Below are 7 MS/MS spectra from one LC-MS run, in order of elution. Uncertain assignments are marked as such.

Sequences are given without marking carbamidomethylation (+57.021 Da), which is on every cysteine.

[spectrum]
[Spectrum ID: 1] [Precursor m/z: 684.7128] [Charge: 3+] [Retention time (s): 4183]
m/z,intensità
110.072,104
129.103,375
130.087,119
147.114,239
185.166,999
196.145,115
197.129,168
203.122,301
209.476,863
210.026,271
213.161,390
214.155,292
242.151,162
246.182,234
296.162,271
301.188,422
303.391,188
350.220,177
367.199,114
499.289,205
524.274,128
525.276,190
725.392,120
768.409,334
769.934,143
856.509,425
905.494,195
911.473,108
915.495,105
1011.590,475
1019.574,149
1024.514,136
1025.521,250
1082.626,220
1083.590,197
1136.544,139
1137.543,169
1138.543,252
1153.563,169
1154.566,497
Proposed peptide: QLAAEGEAAKAPSSKLPTPGK picked at isotope +1
Reliability: fairly confident, 90%
Chemical formula: C89H151N25O30
Cleavages seen: 7 of 20
Stretches of unproven order: Q1-L2, A3-E5, G6-K10, P12-L16, P17-T18, P19-G20
Assigned peaks: 1011.59 is y10, 301.19 is y3, 129.10 is y1-H2O, 768.41 is b16-NH3^2+, 214.16 is a2, 296.16 is b3-NH3, 147.11 is y1, 1082.63 is y11, 499.29 is y5, 905.49 is y19^2+, 242.15 is b2, 769.93 is y16^2+, 130.09 is y1-NH3, 367.20 is b4-NH3, 915.50 is b19-H2O^2+

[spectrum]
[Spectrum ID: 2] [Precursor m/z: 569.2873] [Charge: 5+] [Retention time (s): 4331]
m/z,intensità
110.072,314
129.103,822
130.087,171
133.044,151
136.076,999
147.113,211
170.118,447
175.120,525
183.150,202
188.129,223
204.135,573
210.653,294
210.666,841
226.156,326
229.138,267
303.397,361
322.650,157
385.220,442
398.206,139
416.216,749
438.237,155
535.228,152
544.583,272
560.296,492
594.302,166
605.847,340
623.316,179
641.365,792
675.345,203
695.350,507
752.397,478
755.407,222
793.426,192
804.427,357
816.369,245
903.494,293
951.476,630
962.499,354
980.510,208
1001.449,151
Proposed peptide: HGPQDHESLKPASSCPPIVYPKPDGK picked at isotope +1
Reliability: fairly confident, 90%
Chemical formula: C125H193N35O39S
Cleavages seen: 9 of 25
Stretches of unproven order: H1-D5, H6-L9, K10-C15, P16-I18, P21-K22, P23-D24
Assigned peaks: 136.08 is imm(Y), 129.10 is y1-H2O, 641.37 is y6, 416.22 is y4, 204.14 is y2, 804.43 is y7, 605.85 is y11^2+, 110.07 is imm(H), 903.49 is y8, 544.58 is b15^3+, 816.37 is b15^2+, 147.11 is y1, 130.09 is y1-NH3, 438.24 is int PKPD, 535.23 is b5, 133.04 is imm(C(cam)), 1001.45 is b9, 398.21 is y4-H2O

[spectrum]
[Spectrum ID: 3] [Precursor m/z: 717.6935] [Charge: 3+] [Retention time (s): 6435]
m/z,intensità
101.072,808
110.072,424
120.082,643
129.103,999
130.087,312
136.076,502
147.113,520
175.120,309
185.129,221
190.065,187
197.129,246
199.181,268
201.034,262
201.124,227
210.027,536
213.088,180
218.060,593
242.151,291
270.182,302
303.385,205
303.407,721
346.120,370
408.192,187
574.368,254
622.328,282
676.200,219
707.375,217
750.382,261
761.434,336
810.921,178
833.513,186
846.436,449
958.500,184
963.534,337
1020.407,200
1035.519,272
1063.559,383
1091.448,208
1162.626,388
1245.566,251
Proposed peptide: GCQIAEESLVDDMKGKLTR picked at isotope +1
Reliability: confident, 99%
Chemical formula: C88H152N26O32S2
Cleavages seen: 9 of 18
Stretches of unproven order: G1-C2, E6-L9, M13-K14, G15-T18
Assigned peaks: 101.07 is imm(Q), 218.06 is b2, 846.44 is y15^2+, 1162.63 is y10, 1063.56 is y9, 346.12 is b3, 175.12 is y1, 574.37 is y5, 190.07 is a2, 833.51 is y7, 958.50 is y17-NH3^2+, 810.92 is y14^2+

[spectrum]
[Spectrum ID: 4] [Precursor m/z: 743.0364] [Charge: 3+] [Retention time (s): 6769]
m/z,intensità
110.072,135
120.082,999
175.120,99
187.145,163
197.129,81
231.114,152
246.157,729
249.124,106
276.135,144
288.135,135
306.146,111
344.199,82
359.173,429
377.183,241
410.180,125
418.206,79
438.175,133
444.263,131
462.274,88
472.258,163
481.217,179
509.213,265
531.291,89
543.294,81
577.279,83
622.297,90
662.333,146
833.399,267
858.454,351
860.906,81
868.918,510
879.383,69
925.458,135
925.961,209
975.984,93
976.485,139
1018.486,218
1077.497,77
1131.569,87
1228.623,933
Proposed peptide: AGFTIAGENHPICPVMLGDAR picked at isotope +1
Reliability: confident, 99%
Chemical formula: C96H152N28O29S2
Cleavages seen: 13 of 20
Stretches of unproven order: A1-F3, G7-H10, P14-V15, G18-D19
Assigned peaks: 120.08 is imm(F), 1228.62 is y11, 246.16 is y2, 868.92 is y16^2+, 359.17 is b4-H2O, 858.45 is y8, 833.40 is y15^2+, 377.18 is b4, 1018.49 is y9, 925.96 is y17^2+ 13C, 472.26 is b5-H2O, 231.11 is int FT-H2O, 662.33 is y6, 276.14 is b3, 976.49 is y18^2+ 13C, 110.07 is imm(H), 288.14 is int GFT-H2O, 925.46 is y17^2+, 438.18 is int GENH, 306.15 is int GFT, 249.12 is int FT, 175.12 is y1, 975.98 is y18^2+, 531.29 is y5, 1131.57 is y10, 344.20 is int VML, 543.29 is b6-H2O, 197.13 is int PV, 418.21 is y4

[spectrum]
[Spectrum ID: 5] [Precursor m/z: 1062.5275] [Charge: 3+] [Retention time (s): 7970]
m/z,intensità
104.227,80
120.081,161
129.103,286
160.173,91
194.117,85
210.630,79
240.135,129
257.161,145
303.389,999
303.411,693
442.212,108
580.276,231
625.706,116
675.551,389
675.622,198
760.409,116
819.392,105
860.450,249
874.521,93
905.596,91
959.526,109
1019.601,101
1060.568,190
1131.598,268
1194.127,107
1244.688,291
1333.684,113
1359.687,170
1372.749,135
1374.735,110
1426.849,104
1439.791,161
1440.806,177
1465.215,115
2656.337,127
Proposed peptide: KQFGDAIYNFQSM[Oxidation]QHQIATVATEIEAAR picked at isotope +2
Reliability: leaning, 70%
Runners-up: KQFGDAIYN[Deamidated]FQSM[Oxidation]QHQIATVATEIEAAR picked at isotope +1 (doubtful, 10%)
Either deamidation, or the instrument picked a heavier isotope.
Assigned peaks under the best match: 1244.69 is y12, 1131.60 is y11, 860.45 is y8, 1060.57 is y10, 120.08 is imm(F), 257.16 is b2, 1372.75 is y13, 240.14 is b2-NH3, 959.53 is y9

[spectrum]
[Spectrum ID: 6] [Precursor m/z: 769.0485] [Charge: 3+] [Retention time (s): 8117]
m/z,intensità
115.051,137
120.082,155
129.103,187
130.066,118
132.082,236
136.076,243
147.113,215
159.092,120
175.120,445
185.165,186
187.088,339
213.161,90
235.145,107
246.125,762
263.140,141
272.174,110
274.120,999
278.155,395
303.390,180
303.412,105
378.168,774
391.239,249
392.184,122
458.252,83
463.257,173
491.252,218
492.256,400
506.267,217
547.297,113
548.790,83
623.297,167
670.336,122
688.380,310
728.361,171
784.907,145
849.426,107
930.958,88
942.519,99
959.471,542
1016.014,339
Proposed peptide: SWLGYELPFDRHDWIVDR picked at isotope +1
Reliability: fairly confident, 90%
Chemical formula: C108H150N28O29
Cleavages seen: 8 of 17
Stretches of unproven order: S1-W2, Y5-E6, P8-D10, R11-D13, W14-D17
Assigned peaks: 274.12 is b2, 246.13 is a2, 959.47 is y15^2+, 175.12 is y1, 1016.01 is y16^2+, 688.38 is y5, 136.08 is imm(Y), 185.17 is int IV-CO, 728.36 is y11^2+, 120.08 is imm(F), 784.91 is y12^2+, 159.09 is imm(W), 849.43 is b7, 213.16 is int IV, 930.96 is y14^2+, 548.79 is y8^2+

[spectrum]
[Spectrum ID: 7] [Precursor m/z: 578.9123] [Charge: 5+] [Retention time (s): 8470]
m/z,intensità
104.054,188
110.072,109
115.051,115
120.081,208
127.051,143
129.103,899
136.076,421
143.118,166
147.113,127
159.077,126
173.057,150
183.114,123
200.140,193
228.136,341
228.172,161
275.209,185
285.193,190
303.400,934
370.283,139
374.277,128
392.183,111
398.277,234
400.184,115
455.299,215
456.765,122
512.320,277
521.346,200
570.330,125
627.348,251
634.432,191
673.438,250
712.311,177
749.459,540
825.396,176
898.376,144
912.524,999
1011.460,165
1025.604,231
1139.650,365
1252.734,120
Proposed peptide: KVGLGGDGEDTHVQMLLNLYDLFVKK picked at isotope +1
Reliability: confident, 98%
Chemical formula: C130H209N33O39S
Cleavages seen: 16 of 25
Stretches of unproven order: K1-V2, G8-L16
Assigned peaks: 912.52 is y7, 129.10 is y1-H2O, 749.46 is y6, 136.08 is imm(Y), 1139.65 is y9, 228.14 is int VQ, 512.32 is b6, 627.35 is b7, 398.28 is b4, 1025.60 is y8, 455.30 is b5, 120.08 is imm(F), 521.35 is y4, 200.14 is int VQ-CO, 634.43 is y5, 285.19 is b3, 104.05 is imm(M), 275.21 is y2, 228.17 is b2, 173.06 is int GD, 370.28 is a4, 374.28 is y3, 147.11 is y1, 570.33 is y9^2+, 456.77 is y7^2+, 1252.73 is y10, 115.05 is int GG, 392.18 is int LYD, 110.07 is imm(H)

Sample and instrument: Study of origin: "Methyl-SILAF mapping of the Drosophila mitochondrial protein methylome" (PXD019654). Sample origin: Drosophila melanogaster. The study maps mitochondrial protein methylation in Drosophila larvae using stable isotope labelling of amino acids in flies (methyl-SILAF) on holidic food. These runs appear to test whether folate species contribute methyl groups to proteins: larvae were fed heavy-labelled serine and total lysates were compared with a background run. Protein digestion was performed with trypsin. MS/MS fragmentation: HCD.